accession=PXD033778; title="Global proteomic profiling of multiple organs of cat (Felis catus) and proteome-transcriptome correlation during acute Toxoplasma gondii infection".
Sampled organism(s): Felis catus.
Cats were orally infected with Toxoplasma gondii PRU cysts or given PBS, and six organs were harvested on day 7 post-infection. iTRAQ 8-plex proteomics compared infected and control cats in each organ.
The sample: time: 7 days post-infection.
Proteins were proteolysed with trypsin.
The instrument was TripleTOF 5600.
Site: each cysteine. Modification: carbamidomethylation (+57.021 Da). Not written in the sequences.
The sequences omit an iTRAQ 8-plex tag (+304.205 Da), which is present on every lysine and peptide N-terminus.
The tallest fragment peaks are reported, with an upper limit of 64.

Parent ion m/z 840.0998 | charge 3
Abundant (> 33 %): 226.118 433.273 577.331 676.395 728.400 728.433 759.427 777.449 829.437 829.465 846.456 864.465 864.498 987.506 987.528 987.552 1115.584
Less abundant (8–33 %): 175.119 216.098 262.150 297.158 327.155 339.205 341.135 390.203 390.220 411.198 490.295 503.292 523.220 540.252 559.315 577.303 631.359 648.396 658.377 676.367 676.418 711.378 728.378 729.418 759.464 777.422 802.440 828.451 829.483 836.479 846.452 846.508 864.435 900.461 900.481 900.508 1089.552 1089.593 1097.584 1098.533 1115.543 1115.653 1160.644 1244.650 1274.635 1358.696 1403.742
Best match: QGSVTSPQANEQSATPQIQSR
ID confidence: almost certain, 99%
Calculated monoisotopic mass: 2517.2726 Da; Precursor error: +2.0 ppm; Matched intensity: 58%; Cleavages seen: 18 of 20; Protein: Spt5 C-terminal domain-containing protein (SRRM2, A0ABI7WIZ0)
Fragment annotation: 175.12 y1 +R | 262.15 y2 +S | 390.20 y3 +Q | 503.29 y4 +I | 631.36 y5 +Q | 728.40 y6 +P | 829.47 y7 +T | 900.48 y8 +A | 987.53 y9 +S | 1115.58 y10 +Q | 433.27 b1 +Q | 490.30 b2 +G | 577.33 b3 +S | 676.40 b4 +V | 777.45 b5 +T | 864.47 b6 +S | 1089.59 b8 +PQ | 1160.64 b9 +A | 711.38 y6-NH3 | 1097.58 y10-H2O | 1098.53 y10-NH3 | 559.32 b3-H2O | 658.38 b4-H2O | 759.43 b5-H2O | 846.46 b6-H2O | 836.48 a6 | 216.10 int(QS) | 226.12 int(PQ) | 297.16 int(PQA) | 339.21 int(PQI) | 411.20 int(PQAN)